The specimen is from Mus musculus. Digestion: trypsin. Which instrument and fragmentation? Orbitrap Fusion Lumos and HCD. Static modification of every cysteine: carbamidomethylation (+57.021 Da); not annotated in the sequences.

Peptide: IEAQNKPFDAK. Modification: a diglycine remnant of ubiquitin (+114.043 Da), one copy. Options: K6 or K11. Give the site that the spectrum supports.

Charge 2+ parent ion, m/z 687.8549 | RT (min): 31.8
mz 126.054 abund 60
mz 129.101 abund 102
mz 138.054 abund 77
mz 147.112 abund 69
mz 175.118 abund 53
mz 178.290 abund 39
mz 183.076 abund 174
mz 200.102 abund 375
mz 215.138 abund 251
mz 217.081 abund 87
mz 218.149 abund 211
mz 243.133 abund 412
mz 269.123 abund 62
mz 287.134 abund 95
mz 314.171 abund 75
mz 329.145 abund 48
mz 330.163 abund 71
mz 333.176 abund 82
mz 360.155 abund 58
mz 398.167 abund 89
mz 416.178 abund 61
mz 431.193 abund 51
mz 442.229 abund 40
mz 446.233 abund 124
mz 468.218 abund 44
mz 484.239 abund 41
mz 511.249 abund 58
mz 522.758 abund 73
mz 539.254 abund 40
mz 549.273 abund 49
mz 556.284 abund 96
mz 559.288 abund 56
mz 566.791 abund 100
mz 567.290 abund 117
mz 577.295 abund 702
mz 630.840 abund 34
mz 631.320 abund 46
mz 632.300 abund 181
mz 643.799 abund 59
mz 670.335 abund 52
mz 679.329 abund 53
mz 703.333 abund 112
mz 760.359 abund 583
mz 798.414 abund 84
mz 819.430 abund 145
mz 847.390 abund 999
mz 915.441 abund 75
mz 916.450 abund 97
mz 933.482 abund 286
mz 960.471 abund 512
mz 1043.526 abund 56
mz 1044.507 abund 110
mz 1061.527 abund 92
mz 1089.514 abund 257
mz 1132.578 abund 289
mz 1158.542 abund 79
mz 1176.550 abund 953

What is seen for y2 at 218.149, y5 at 577.295 and b6 at 798.414 fits K6 and does not fit K11. The site is K6: IEAQNK[GG]PFDAK.

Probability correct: 99%
Explained peaks: 577.295 (y5); 243.133 (b2); 1132.578 (y9); 933.482 (y7); 215.138 (a2); 218.149 (y2); 819.430 (y6); 567.290 (y9++ isotope); 1044.507 (y8-NH3); 129.101 (y1-H2O); 566.791 (y9++); 916.450 (y7-NH3); 556.284 (int(AQNK[GG])); 1061.527 (y8); 798.414 (b6); 333.176 (y3); 314.171 (b3); 522.758 (y8-NH3++); 147.112 (y1); 360.155 (int(PFD)); 559.288 (y5-H2O); 1043.526 (y8-H2O); 679.329 (precursor-NH3++); 431.193 (int(PFDA)); 329.145 (int(EAQ)); 631.320 (y10++); 539.254 (b5-NH3); 442.229 (b4)